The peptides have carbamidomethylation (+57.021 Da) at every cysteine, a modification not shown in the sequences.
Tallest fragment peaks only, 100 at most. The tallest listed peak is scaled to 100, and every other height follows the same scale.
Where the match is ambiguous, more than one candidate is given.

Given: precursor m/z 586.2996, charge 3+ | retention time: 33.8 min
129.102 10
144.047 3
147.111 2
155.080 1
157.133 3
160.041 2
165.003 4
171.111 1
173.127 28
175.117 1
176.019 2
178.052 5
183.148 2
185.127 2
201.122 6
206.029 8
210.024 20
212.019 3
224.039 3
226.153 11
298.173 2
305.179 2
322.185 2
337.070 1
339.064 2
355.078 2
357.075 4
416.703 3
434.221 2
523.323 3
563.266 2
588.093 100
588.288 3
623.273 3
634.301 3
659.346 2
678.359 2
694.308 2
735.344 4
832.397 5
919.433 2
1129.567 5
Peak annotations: {"y1": 147.111, "y3": 305.179, "y4": 434.221, "y5": 563.266, "y6": 634.301, "y7": 735.344, "y8": 832.397, "y8++": 416.703, "y9": 919.433, "y11": 1129.567, "b2": 201.122, "y1-H2O": 129.102, "a2": 173.127, "int(PLS)": 298.173, "int(PKPLS)": 523.323}
Rank 1: SLSDPKPLSPTAEESAK 0.99
Mods: none
Molecular formula: C75H125N19O29
Intensity explained: 29%
Bonds covered: 10 of 16
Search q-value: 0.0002
Stretches of unproven order: S1-L2, S3-K6, P7-L8, S15-A16

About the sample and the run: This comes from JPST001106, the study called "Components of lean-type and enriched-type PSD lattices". The study purifies postsynaptic density lattices from rat forebrain synaptic plasma membranes using different octylglucoside detergent concentrations, giving enriched-type and lean-type preparations. Shotgun proteomics of detergent-soluble and insoluble fractions identifies a minimum essential cytoskeleton, tubulin-based, and associated non-essential proteins. Conditions of this sample: organism: Rattus norvegicus. The proteins underwent trypsin digestion. MS instrument: Q Exactive | fragmentation: HCD.